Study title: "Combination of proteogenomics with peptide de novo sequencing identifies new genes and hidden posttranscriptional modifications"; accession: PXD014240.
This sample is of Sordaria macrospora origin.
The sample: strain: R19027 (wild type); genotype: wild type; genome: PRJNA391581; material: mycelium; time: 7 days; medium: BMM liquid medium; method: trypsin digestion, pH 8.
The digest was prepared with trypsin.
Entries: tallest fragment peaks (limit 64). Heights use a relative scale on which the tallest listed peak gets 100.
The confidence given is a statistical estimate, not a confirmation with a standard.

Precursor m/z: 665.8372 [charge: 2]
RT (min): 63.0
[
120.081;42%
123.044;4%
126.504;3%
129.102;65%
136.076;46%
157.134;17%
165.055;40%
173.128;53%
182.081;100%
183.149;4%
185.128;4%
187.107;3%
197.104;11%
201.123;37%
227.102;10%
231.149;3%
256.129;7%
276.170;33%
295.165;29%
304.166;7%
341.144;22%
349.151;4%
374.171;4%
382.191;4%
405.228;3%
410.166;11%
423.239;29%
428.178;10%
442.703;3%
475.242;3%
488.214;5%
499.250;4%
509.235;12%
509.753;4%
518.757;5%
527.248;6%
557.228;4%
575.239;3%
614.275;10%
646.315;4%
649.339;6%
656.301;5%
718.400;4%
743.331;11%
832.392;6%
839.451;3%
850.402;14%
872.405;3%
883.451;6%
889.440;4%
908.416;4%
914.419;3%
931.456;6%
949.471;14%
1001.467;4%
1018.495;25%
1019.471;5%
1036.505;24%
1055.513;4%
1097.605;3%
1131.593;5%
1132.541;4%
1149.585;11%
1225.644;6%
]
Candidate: FKFPENSVSLY (0.99)
Modifications: none
Precursor error: -0.5 ppm
Bond coverage: 7 of 10
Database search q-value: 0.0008
Source protein: 40S ribosomal protein S3 (SMACR_01921, A0A8S8ZF38)
Protein positions: 80-90
Species: Sordaria macrospora
Order not shown by the fragments: F1-K2, P4-E5, N6-S7
Annotation:
[
120.081;42% [imm(F)]
123.044;4% [n/a]
126.504;3% [n/a]
129.102;65% [n/a]
136.076;46% [imm(Y)]
157.134;17% [n/a]
165.055;40% [n/a]
173.128;53% [internal SL-28]
182.081;100% [y1]
183.149;4% [n/a]
185.128;4% [n/a]
187.107;3% [internal SV]
197.104;11% [n/a]
201.123;37% [internal SL]
227.102;10% [internal PE]
231.149;3% [n/a]
256.129;7% [n/a]
276.170;33% [b2]
295.165;29% [y2]
304.166;7% [n/a]
341.144;22% [internal PEN]
349.151;4% [n/a]
374.171;4% [internal FPE]
382.191;4% [y3]
405.228;3% [b3-18]
410.166;11% [n/a]
423.239;29% [b3]
428.178;10% [internal PENS]
442.703;3% [n/a]
475.242;3% [b8(2+)]
488.214;5% [internal FPEN]
499.250;4% [n/a]
509.235;12% [n/a]
509.753;4% [b9-18(2+)]
518.757;5% [b9(2+)]
527.248;6% [internal PENSV]
557.228;4% [n/a]
575.239;3% [n/a]
614.275;10% [internal PENSVS]
646.315;4% [n/a]
649.339;6% [b5]
656.301;5% [n/a]
718.400;4% [n/a]
743.331;11% [n/a]
832.392;6% [b7-18]
839.451;3% [n/a]
850.402;14% [b7]
872.405;3% [n/a]
883.451;6% [n/a]
889.440;4% [n/a]
908.416;4% [n/a]
914.419;3% [n/a]
931.456;6% [b8-18]
949.471;14% [b8]
1001.467;4% [n/a]
1018.495;25% [b9-18]
1019.471;5% [b9-17]
1036.505;24% [b9]
1055.513;4% [y9]
1097.605;3% [n/a]
1131.593;5% [b10-18]
1132.541;4% [n/a]
1149.585;11% [b10]
1225.644;6% [n/a]
]